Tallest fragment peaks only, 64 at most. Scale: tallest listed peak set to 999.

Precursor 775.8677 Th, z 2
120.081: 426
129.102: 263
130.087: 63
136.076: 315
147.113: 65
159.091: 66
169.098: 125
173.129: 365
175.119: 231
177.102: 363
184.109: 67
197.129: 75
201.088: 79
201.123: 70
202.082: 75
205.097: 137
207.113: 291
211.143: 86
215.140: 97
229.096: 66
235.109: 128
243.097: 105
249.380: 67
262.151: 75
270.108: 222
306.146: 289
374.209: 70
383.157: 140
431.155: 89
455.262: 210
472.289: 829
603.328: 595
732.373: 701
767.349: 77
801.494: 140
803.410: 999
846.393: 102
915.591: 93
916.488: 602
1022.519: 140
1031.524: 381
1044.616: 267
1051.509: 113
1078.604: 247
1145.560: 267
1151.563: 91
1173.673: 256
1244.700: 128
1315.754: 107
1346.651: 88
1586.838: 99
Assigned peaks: {"803.410": "y7", "472.289": "y4", "732.373": "y6", "916.488": "y8", "603.328": "y5", "120.081": "imm F", "1031.524": "y9", "173.129": "int LS-CO", "177.102": "a2", "207.113": "int FS-CO", "1145.560": "y10", "175.119": "y1", "455.262": "y4-NH3", "205.097": "b2", "235.109": "int FS", "431.155": "int SNND", "1346.651": "y12", "211.143": "int PL", "201.088": "int AE", "767.349": "parent-NH3++", "202.082": "int SN", "262.151": "y2", "201.123": "int LS"}
Likeliest peptide: GFSNNDLAEMPLSR, firm, 99%
Chemical formula: C65H103N19O23S; Precursor mass error: +0.9 ppm; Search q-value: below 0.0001; Species: Solanum lycopersicum; Precursor neutral mass: 1549.721 Da

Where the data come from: Material from Solanum lycopersicum was analysed. Sample conditions: strain: Micro-Tom; material: stamens from 10 mm floral buds. Proteolysis was carried out with trypsin. Tandem mass spectra were obtained on Q Exactive.